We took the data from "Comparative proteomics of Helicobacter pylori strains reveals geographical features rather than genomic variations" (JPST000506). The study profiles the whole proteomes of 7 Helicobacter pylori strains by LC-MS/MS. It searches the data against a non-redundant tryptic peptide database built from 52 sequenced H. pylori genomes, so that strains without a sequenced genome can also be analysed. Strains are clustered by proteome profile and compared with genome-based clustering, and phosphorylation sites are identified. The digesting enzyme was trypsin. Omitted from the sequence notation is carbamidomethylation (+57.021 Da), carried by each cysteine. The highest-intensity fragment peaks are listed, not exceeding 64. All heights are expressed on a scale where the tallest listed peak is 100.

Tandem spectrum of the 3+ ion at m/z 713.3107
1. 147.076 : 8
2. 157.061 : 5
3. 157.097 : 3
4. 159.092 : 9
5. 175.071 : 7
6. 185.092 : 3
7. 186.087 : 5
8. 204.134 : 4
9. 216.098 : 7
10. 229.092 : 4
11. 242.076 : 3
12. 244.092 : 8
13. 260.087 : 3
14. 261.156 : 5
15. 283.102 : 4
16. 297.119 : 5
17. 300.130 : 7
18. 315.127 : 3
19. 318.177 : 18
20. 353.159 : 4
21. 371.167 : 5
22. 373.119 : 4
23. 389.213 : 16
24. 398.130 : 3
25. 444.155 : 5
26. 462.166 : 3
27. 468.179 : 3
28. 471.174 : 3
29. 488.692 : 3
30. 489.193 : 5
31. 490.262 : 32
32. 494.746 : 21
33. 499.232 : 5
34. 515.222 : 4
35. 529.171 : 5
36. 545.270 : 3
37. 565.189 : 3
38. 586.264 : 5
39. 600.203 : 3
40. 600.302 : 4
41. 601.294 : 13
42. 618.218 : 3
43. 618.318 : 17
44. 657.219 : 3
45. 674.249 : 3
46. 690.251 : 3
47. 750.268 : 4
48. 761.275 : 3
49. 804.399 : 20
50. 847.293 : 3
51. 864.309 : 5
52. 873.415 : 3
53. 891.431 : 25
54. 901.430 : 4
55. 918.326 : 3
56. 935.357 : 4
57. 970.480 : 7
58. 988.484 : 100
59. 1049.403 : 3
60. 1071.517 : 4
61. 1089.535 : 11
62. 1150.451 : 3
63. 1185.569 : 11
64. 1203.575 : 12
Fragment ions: 147.076 a2; 157.061 b2-H2O; 157.097 PS-CO internal; 159.092 immonium W; 175.071 b2; 185.092 PS internal; 186.087 AN internal; 204.134 y2; 216.098 NT internal; 229.092 NN internal; 242.076 SN(deam)G-H2O internal; 244.092 b3-H2O; 260.087 SN(deam)G internal; 261.156 y3; 300.130 ANN internal; 318.177 y4; 371.167 ANNA internal; 389.213 y5; 490.262 y6; 494.746 y10++; 499.232 PSWQ internal; 545.270 y11++; 565.189 b6; 601.294 y7-NH3; 618.218 b7-H2O; 618.318 y7; 750.268 b8; 804.399 y8; 847.293 b9-NH3; 864.309 b9; 873.415 y9-H2O; 891.431 y9; 918.326 b10-NH3; 935.357 b10; 970.480 y10-H2O; 988.484 y10; 1049.403 b11; 1071.517 y11-H2O; 1089.535 y11; 1150.451 b12; 1185.569 y12-H2O; 1203.575 y12
Proposed sequence: SSSN(deam)GMANNANTPSWQTAGGGK - strong
Mods: deamidation on N4
Elemental formula: C85H132N28O35S
Error: -1.3 ppm
Matched intensity: 84%
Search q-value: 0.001
Protein: HopQ (hopQ, Q3KRW1)
Taxon: Helicobacter pylori
Measured neutral mass: 2136.910 Da
Order taken from the database: S3-M6, A7-N8, G21-K22